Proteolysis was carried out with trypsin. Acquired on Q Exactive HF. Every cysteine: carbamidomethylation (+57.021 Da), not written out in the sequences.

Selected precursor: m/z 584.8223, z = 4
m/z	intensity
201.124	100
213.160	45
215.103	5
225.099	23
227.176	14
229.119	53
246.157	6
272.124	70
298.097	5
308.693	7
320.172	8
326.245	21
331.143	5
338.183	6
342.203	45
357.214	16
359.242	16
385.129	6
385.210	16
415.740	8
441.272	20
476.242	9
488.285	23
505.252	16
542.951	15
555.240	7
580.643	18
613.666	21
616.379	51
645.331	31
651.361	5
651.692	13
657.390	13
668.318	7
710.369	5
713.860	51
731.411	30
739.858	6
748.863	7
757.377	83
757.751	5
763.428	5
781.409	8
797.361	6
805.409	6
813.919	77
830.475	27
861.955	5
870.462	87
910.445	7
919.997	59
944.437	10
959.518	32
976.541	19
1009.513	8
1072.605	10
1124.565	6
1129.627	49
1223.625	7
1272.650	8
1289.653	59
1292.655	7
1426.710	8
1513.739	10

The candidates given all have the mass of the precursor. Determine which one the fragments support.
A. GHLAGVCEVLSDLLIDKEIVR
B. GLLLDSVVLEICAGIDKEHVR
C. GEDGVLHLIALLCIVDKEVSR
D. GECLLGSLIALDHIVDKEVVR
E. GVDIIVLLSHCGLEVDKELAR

E
b and y ions matched in the spectrum: 0 for A, 3 for B, 0 for C, 0 for D and 29 for E.

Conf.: confident
Peak annotations: 246.157 = y2, 359.242 = y3, 488.285 = y4, 616.379 = y5, 308.693 = y5++, 731.411 = y6, 830.475 = y7, 415.740 = y7++, 959.518 = y8, 1072.605 = y9, 1129.627 = y10, 1289.653 = y11, 645.331 = y11++, 1426.710 = y12, 713.860 = y12++, 476.242 = y12+++, 1513.739 = y13, 757.377 = y13++, 505.252 = y13+++, 813.919 = y14++, 542.951 = y14+++, 870.462 = y15++, 580.643 = y15+++, 919.997 = y16++, 613.666 = y16+++, 976.541 = y17++, 651.361 = y17+++, 272.124 = b3, 385.210 = b4, 748.863 = y13-NH3++, 805.409 = y14-NH3++, 861.955 = y15-NH3++, 357.214 = a4, 201.124 = int LS, 213.160 = int IV, 215.103 = int VD, 225.099 = int SH, 227.176 = int II, 229.119 = int DI, 298.097 = int HC, 320.172 = int LSH-H2O, 326.245 = int IIV, 331.143 = int CGL, 338.183 = int LSH, 342.203 = int DII, 385.129 = int SHC, 441.272 = int VDII